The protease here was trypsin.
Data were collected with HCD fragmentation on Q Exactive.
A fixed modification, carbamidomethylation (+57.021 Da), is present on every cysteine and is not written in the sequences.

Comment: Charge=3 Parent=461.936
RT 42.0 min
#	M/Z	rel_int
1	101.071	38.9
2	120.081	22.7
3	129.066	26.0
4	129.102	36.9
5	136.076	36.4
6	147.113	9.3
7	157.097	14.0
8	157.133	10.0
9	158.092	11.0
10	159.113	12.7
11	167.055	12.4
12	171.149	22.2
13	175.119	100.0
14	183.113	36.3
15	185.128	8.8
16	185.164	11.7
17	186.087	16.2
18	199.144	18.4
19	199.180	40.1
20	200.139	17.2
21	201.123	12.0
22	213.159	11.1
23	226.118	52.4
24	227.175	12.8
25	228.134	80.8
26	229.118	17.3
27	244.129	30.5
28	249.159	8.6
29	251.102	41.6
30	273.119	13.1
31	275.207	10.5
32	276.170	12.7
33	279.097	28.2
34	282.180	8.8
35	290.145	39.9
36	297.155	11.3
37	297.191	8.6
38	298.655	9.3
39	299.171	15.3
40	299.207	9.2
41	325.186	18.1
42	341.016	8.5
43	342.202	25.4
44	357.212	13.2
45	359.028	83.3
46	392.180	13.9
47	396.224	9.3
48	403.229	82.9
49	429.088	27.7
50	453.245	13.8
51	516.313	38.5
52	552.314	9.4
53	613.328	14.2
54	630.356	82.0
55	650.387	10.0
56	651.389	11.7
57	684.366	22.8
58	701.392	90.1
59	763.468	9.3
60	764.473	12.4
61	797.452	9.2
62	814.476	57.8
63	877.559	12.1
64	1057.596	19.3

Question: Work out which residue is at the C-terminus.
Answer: Arginine, i.e. R.

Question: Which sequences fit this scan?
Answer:
- GAVVGSVLANLLDR (prob. 0.99)

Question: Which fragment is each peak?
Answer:
| m/z | ion |
|---|---|
| 175.119 | y1 |
| 290.145 | y2 |
| 403.229 | y3 |
| 516.313 | y4 |
| 630.356 | y5 |
| 701.392 | y6 |
| 814.476 | y7 |
| 1057.596 | y10 |
| 129.066 | b2 |
| 228.134 | b3 |
| 158.092 | y1-NH3 |
| 273.119 | y2-NH3 |
| 613.328 | y5-NH3 |
| 684.366 | y6-NH3 |
| 797.452 | y7-NH3 |
| 453.245 | b6-H2O |
| 552.314 | b7-H2O |
| 101.071 | a2 |
| 200.139 | a3 |
| 129.102 | internal-VG-CO |
| 157.097 | internal-VG |
| 157.133 | internal-LA-CO |
| 171.149 | internal-VV-CO |
| 185.128 | internal-LA |
| 185.164 | internal-VL-CO |
| 186.087 | internal-AN |
| 199.144 | internal-VV |
| 199.180 | internal-LL-CO |
| 201.123 | internal-LD-CO |
| 213.159 | internal-VL |
| 226.118 | internal-VGS-H2O |
| 227.175 | internal-LL |
| 229.118 | internal-LD |
| 244.129 | internal-VGS |
| 299.171 | internal-LAN |
| 342.202 | internal-LLD |
| 357.212 | internal-GSVL |